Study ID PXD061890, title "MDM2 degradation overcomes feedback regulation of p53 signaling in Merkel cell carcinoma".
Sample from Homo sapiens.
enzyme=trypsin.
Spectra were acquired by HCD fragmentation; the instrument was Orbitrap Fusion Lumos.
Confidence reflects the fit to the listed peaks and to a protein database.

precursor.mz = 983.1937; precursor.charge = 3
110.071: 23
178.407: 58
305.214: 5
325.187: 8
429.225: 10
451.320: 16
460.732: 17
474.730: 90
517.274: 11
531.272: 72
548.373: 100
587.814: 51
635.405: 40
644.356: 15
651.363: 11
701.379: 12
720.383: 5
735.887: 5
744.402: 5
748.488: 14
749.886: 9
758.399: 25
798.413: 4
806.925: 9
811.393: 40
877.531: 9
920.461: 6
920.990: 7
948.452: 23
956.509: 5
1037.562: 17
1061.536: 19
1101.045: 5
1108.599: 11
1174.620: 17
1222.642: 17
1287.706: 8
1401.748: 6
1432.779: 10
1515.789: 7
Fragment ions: 451.320 -> y1 +K[TMTpro], 548.373 -> y2 +P, 635.405 -> y3 +S, 748.488 -> y4 +L, 877.531 -> y5 +E, 1037.562 -> y6 +C[Carbamidomethyl], 1108.599 -> y7 +A, 1222.642 -> y8 +N, 1432.779 -> y10 +PI, 651.363 -> b4, 811.393 -> b5 +C[Carbamidomethyl], 948.452 -> b6 +H, 474.730 -> b6^2, 1061.536 -> b7 +I, 531.272 -> b7^2, 1174.620 -> b8 +L, 587.814 -> b8^2, 1287.706 -> b9 +I, 644.356 -> b9^2, 1401.748 -> b10 +N, 701.379 -> b10^2, 1515.789 -> b11 +N, 758.399 -> b11^2, 806.925 -> b12^2 +P, 749.886 -> b11-NH3^2, 798.413 -> b12-NH3^2, 920.461 -> a6, 325.187 -> internal NPI, 110.071 -> Imm-H, 305.214 -> cleaved tag
First choice: [TMTpro]-TSSAC[Carbamidomethyl]HILINNPINAC[Carbamidomethyl]ELSPK[TMTpro] (0.99)
Mods: a TMTpro tag on the N-terminus, carbamidomethylation on C5, carbamidomethylation on C16 and a TMTpro tag on K21 | Theoretical neutral mass: 2946.5552 Da | Precursor mass error: +1.4 ppm | Share of listed intensity explained: 85% | Cleavages seen: 17 of 20 | Protein: Centriolar coiled-coil protein of 110 kDa (CCP110, O43303) | Species: Homo sapiens | Observed mass: 2946.559 Da